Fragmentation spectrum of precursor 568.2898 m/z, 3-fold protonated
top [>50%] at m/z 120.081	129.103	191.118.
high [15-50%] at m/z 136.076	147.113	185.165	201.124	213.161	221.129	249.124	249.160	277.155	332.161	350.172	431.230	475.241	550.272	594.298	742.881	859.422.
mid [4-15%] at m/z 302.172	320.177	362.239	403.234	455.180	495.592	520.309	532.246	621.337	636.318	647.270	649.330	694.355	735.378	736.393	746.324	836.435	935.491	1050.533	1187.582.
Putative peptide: AFPSLHDVTNMQSKK
How sure: high, 99%
Competing matches: nothing close
Molecular formula: C74H119N21O23S
Calculated mass: 1701.8508 Da
Explained intensity: 59%
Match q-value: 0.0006
Stretches of unproven order: A1-F2, S4-L5, M11-Q12, S13-K14
Peaks accounted for:
y1	147.113
y3	362.239
y5	621.337
y6	735.378
y7	836.435
y8	935.491
y9	1050.533
y10	1187.582
y10²⁺	594.298
y12²⁺	694.355
y13²⁺	742.881
y13³⁺	495.592
y1-H2O	129.103
y5-H2O²⁺	302.172
a2	191.118
SL internal	201.124
FPS internal	332.161
PSLHDV internal	649.330
immonium F	120.081

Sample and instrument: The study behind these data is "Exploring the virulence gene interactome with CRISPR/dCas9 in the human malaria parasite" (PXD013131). Sample organism: Plasmodium falciparum 3D7. Formaldehyde cross-linked ring-stage parasites, nuclear chromatin sonicated, anti-HA immunoprecipitation of dCas9-3HA, on-bead trypsin/LysC digestion, C18 StageTip desalting; nanoLC-MS/MS data-dependent label-free on Q Exactive HF-X. Conditions of this sample: strain: 3D7. Enzyme: trypsin. Fragmentation by HCD; spectra measured on Q Exactive HF-X.